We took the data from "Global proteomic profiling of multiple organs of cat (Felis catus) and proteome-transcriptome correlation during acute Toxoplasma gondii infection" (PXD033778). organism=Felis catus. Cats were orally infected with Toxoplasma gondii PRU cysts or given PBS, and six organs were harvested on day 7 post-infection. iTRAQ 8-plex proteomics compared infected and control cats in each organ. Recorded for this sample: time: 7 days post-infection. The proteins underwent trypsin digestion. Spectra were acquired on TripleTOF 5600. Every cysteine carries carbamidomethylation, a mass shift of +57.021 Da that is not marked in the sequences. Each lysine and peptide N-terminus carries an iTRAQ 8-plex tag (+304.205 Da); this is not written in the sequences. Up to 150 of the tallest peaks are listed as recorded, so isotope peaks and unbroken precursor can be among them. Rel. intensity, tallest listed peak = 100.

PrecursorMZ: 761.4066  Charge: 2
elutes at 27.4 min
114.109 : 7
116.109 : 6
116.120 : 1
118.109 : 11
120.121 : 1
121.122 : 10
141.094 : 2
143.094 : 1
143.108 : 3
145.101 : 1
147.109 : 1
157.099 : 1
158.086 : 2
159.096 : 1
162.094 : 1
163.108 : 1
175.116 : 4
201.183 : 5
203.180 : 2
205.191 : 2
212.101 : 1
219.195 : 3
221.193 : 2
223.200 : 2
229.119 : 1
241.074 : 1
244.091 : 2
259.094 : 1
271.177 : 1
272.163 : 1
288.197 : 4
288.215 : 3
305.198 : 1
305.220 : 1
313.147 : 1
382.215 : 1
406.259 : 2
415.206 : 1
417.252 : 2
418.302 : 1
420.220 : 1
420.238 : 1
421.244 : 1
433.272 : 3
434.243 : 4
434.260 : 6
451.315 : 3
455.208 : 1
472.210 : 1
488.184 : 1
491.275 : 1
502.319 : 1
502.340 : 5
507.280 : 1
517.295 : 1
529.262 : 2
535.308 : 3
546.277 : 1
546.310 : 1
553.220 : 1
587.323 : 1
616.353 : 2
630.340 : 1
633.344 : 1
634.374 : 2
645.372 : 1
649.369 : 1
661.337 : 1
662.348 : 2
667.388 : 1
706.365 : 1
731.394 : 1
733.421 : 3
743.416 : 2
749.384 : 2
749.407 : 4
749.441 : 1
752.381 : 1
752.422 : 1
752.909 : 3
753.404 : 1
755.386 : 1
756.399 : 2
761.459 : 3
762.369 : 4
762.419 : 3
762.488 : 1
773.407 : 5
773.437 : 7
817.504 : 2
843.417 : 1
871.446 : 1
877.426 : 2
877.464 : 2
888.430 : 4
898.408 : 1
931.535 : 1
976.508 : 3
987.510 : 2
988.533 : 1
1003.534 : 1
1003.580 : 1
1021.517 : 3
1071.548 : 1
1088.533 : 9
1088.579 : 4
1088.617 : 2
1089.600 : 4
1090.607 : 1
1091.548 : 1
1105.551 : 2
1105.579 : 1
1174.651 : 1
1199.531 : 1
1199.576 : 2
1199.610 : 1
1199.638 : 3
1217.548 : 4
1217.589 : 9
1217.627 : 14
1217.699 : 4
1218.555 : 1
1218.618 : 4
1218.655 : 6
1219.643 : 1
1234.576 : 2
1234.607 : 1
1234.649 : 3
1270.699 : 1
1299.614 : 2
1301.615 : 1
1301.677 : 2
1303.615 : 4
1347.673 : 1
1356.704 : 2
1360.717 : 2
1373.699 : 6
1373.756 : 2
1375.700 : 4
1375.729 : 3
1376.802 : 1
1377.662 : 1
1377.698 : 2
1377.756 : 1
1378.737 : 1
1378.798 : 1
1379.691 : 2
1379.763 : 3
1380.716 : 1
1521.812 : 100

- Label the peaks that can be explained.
  175.116 (y1), 417.252 (y3), 645.372 (y5), 773.407 (y6), 888.430 (y7), 987.510 (y8), 1088.579 (y9), 434.260 (b1), 535.308 (b2), 634.374 (b3), 749.407 (b4), 877.464 (b5), 976.508 (b6), 1105.579 (b7), 1234.607 (b8), 271.177 (y2-NH3), 529.262 (y4-NH3), 756.399 (y6-NH3), 1071.548 (y9-NH3), 517.295 (b2-H2O), 616.353 (b3-H2O), 731.394 (b4-H2O), 1088.533 (b7-NH3), 1217.589 (b8-NH3), 406.259 (a1), 752.422 (precursor-H2O(2+)), 752.909 (precursor-NH3(2+)), 1521.812 (precursor), 114.109 (tag reporter), 116.109 (tag reporter), 116.120 (tag reporter), 118.109 (tag reporter), 120.121 (tag reporter), 121.122 (tag reporter), 753.404 (precursor-NH3(2+) iso1)

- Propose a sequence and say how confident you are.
  ETVDQVEELR, 0.99

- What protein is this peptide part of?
  AAA+ ATPase domain-containing protein (DYNC1H1, A0ABI7XU61), residues 3210 to 3219.

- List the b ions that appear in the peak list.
  b1, b2, b3, b4, b5, b6, b7 and b8.

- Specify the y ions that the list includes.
  y1, y3, y5, y6, y7, y8 and y9.